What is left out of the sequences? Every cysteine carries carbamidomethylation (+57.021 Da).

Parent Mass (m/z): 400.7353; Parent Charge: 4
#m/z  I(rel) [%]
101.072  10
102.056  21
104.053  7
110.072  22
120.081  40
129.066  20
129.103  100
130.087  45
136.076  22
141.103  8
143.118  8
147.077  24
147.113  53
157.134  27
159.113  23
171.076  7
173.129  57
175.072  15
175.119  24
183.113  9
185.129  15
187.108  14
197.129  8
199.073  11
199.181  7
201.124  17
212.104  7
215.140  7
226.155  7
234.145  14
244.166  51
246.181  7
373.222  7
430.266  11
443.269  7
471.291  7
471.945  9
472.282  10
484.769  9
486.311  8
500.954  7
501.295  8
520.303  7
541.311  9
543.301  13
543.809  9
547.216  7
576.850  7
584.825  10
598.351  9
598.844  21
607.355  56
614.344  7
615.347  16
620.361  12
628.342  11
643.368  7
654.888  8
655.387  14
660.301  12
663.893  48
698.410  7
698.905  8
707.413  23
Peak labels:
147.113 y1 +K
246.181 y2 +V
244.166 y4^2 +LQ
607.355 y10^2
663.893 y11^2 +L
707.413 y12^2 +S
471.945 y12^3
500.954 y13^3 +S
187.108 b2 +VS
129.103 y1-18
130.087 y1-17
598.351 y10-18^2
598.844 y10-17^2
654.888 y11-18^2
655.387 y11-17^2
698.410 y12-18^2
698.905 y12-17^2
159.113 a2
101.072 Q immonium
102.056 E immonium
472.282 y12^3 M+1
Rank 1: VSSLAERVDRLQVK - very strong
Modifications: none; Formula: C68H122N22O22; Theoretical neutral mass: 1598.9104 Da; Matched intensity: 49%; Cleavages seen: 7 of 13; Source protein: Actin-binding protein WASF2 (WASF2, Q9Y6W5); Residues: 65-78; Protein's organism: Homo sapiens; Order taken from the database: A5-R10, L11-Q12

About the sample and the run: The sample derives from Homo sapiens. Digestion: trypsin. For these spectra the fragmentation method was HCD.